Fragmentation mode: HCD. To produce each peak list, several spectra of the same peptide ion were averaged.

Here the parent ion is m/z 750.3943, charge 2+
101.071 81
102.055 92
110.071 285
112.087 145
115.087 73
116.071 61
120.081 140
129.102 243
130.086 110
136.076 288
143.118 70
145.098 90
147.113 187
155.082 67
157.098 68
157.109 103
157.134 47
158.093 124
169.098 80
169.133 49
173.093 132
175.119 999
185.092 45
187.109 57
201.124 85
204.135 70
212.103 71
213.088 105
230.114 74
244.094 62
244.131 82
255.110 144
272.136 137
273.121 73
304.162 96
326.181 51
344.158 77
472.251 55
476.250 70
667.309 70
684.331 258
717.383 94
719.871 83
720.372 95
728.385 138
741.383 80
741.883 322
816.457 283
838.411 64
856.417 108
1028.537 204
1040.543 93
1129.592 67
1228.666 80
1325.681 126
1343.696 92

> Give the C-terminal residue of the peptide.
Arginine (R)

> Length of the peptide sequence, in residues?
It contains 14 residues.

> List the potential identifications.
RDVTPDATLAVADR
Match confidence: 99%
Close rivals: nothing close

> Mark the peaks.
112.087 Imm-R-NH3 | 145.098 int(AT-CO) | 155.082 int(AT-H2O) | 157.109 y1-H2O | 158.093 y1-NH3 | 173.093 int(AT) | 175.119 y1 | 185.092 int(PD-CO) | 201.124 int(VT) | 213.088 int(PD) | 255.110 b2-NH3 | 272.136 b2 | 273.121 y2-NH3 | 344.158 y3-NH3 | 472.251 b4 | 476.250 b9-H2O++ | 667.309 b6-NH3 | 684.331 b6 | 728.385 y7-NH3 | 741.383 precursor-H2O++ | 741.883 precursor-NH3++ | 816.457 y8 | 838.411 b8-H2O | 856.417 b8 | 1028.537 y10 | 1040.543 b10 | 1129.592 y11 | 1228.666 y12 | 1325.681 b13 | 1343.696 y13

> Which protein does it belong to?
Molybdopterin adenylyltransferase (mog, P0AF03), residues 81 to 94.

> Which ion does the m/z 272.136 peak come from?
That's b2 at m/z 272.136, in other words the first 2 residues (RD), charge 1+.

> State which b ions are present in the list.
b2, b4, b6, b8, b10 and b13.